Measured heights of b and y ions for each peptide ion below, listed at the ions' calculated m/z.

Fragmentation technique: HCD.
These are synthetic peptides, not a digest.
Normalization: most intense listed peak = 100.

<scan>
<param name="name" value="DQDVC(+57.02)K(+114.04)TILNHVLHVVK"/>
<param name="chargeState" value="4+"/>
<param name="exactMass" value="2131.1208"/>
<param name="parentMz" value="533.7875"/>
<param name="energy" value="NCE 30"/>
<m_z>147.113 244.093 246.181 345.250 359.120 416.264 458.188 473.285 482.309 505.644 529.827 558.987 586.369 592.010 595.393 618.219 630.352 636.893 694.461 757.962 831.520 837.977 945.563 961.404 1058.647</m_z>
<y>49.0 60.0 28.0 14.0 45.0 25.0 25.0 35.0 15.0 15.0 97.0 51.0 63.0 24.0 44.0 6.0 62.0 100.0 21.0 26.0 10.0 46.0 10.0 6.0 7.0</y>
<assignment>"y(1)" "b(2)" "y(2)" "y(3)" "b(3)" "y(7)++" "b(4)" "y(8)++" "y(4)" "y(12)+++" "y(9)++" "y(13)+++" "y(10)++" "y(14)+++" "y(5)" "b(5)" "y(15)+++" "y(11)++" "y(6)" "y(12)++" "y(7)" "y(13)++" "y(8)" "b(7)" "y(9)"</assignment>
</scan>

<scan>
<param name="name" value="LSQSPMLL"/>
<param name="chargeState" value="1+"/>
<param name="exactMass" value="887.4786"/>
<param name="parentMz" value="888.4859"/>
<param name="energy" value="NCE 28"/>
<m_z>201.123 245.186 329.182 376.226 416.214 473.279 513.267 560.311 644.307 688.370 757.391 775.402</m_z>
<y>2.0 9.0 5.0 4.0 16.0 100.0 5.0 24.0 21.0 5.0 21.0 3.0</y>
<assignment>"b(2)" "y(2)" "b(3)" "y(3)" "b(4)" "y(4)" "b(5)" "y(5)" "b(6)" "y(6)" "b(7)" "y(7)"</assignment>
</scan>

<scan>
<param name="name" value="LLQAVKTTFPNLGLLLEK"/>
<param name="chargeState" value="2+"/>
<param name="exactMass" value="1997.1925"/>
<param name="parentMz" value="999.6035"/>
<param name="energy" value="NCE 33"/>
<m_z>147.113 227.175 276.155 355.234 389.239 426.271 502.324 525.340 607.351 615.408 653.434 663.893 672.429 692.403 737.437 748.945 754.482 785.513 786.972 805.487 822.490 855.530 886.519 899.556 943.062 996.609 1002.598 1143.677 1213.694 1244.725 1345.773 1383.799 1473.868 1496.884 1572.936 1609.968 1643.973</m_z>
<y>18.0 30.0 24.0 77.0 37.0 97.0 34.0 39.0 11.0 7.0 6.0 6.0 30.0 39.0 15.0 8.0 21.0 10.0 5.0 2.0 7.0 15.0 15.0 4.0 5.0 100.0 24.0 32.0 5.0 31.0 65.0 7.0 49.0 5.0 14.0 2.0 7.0</y>
<assignment>"y(1)" "b(2)" "y(2)" "b(3)" "y(3)" "b(4)" "y(4)" "b(5)" "b(11)++" "y(5)" "b(6)" "b(12)++" "y(6)" "b(13)++" "y(13)++" "b(14)++" "b(7)" "y(7)" "y(14)++" "b(15)++" "y(15)++" "b(8)" "y(16)++" "y(8)" "y(17)++" "y(9)" "b(9)" "y(10)" "b(11)" "y(11)" "y(12)" "b(13)" "y(13)" "b(14)" "y(14)" "b(15)" "y(15)"</assignment>
</scan>

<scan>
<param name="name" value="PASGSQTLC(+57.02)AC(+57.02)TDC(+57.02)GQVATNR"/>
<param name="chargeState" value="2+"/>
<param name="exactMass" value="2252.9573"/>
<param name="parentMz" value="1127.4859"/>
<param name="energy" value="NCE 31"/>
<m_z>169.097 175.119 256.129 289.162 390.210 461.247 528.241 560.315 629.289 745.395 902.404 905.426 1020.453 1121.500 1281.531 1352.568 1512.599 1625.683 1726.731</m_z>
<y>7.0 7.0 8.0 13.0 23.0 48.0 10.0 30.0 7.0 21.0 8.0 49.0 27.0 33.0 58.0 66.0 100.0 36.0 24.0</y>
<assignment>"b(2)" "y(1)" "b(3)" "y(2)" "y(3)" "y(4)" "b(6)" "y(5)" "b(7)" "y(7)" "b(9)" "y(8)" "y(9)" "y(10)" "y(11)" "y(12)" "y(13)" "y(14)" "y(15)"</assignment>
</scan>

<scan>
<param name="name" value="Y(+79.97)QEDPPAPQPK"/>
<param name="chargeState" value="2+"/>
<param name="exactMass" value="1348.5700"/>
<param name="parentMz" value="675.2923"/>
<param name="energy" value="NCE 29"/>
<m_z>147.113 244.166 367.713 372.096 469.277 501.138 540.314 616.165 637.367 734.420 849.446 881.308 978.489 1106.419</m_z>
<y>4.0 15.0 4.0 32.0 16.0 6.0 4.0 7.0 9.0 100.0 10.0 4.0 16.0 4.0</y>
<assignment>"y(1)" "y(2)" "y(7)++" "b(2)" "y(4)" "b(3)" "y(5)" "b(4)" "y(6)" "y(7)" "y(8)" "b(7)" "y(9)" "b(9)"</assignment>
</scan>